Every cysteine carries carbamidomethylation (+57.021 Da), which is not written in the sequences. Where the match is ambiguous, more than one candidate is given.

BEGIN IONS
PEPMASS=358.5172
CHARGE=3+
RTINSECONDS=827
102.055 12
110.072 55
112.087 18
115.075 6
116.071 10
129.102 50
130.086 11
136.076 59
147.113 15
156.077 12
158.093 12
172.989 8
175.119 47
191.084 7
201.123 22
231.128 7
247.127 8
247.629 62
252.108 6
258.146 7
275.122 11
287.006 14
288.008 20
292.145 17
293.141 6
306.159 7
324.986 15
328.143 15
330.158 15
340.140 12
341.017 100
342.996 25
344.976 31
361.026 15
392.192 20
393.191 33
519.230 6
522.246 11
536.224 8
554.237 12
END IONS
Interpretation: VEGVNHYQK
Match confidence: uncertain
Fragment matches: Imm-E (102.055); Imm-H (110.072); y1-H2O (129.102); y1-NH3 (130.086); Imm-Y (136.076); y1 (147.113); a2 (201.123); a3 (258.146)

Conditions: The biological source of the sample is Arabidopsis thaliana. For digestion, trypsin was used. The spectra come from Q Exactive HF-X, and fragmentation was by HCD.